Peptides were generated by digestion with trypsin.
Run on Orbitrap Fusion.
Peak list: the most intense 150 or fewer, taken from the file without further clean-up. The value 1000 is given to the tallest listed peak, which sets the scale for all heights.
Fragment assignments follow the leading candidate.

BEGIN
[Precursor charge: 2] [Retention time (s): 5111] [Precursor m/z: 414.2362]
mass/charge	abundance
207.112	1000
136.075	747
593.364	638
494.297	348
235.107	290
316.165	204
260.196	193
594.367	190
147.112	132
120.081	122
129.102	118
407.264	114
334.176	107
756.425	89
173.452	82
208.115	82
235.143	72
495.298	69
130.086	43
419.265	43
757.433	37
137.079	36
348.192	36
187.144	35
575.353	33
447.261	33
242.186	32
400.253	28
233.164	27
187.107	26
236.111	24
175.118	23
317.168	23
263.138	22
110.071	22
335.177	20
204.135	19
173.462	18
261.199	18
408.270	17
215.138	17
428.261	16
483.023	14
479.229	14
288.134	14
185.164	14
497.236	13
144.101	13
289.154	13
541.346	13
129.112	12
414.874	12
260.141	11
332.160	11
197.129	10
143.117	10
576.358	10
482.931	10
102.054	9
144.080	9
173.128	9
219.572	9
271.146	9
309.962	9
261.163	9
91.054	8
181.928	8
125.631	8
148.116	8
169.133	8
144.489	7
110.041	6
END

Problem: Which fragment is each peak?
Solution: y1+ +K (147.112), y2+ +L (260.196), y3+ +F (407.264), y4+ +S (494.297), y5+ +V (593.364), y6+ +Y (756.425), b2+ +AY (235.107), b3+ +V (334.176), y1-H2O+ (129.102), y1-NH3+ (130.086), y2-H2O+ (242.186), y5-H2O+ (575.353), b3-H2O+ (316.165), a2+ (207.112), VS internal (187.107), YV-CO internal (235.143), YV internal (263.138), SFL internal (348.192), VSFL internal (447.261), YVSF internal (497.236), Imm-F (120.081), Imm-Y (136.075), Imm-Y M+1 (137.079), y1+ M+1 (148.116), a2+ M+1 (208.115), b2+ M+1 (236.111), y2+ M+1 (261.199), b3-H2O+ M+1 (317.168), b3+ M+1 (335.177), y3+ M+1 (408.270), y4+ M+1 (495.298), y5-H2O+ M+1 (576.358), y5+ M+1 (594.367), y6+ M+1 (757.433)

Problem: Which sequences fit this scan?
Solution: {"AYVSFLK": "firm"}

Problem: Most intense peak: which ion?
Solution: Ion: a2+. m/z: 207.112. Corresponds to the first 2 residues (AY), charge 1+, minus CO.

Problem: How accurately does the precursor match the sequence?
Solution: Against the calculated m/z of 414.2367, the error is -1.3 ppm.

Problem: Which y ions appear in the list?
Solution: y1, y2, y3, y4, y5 and y6.

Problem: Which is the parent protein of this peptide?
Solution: Cysteine--tRNA ligase (cysS, A0ABV1D4B2, Enterocloster hominis), residues 393 to 399.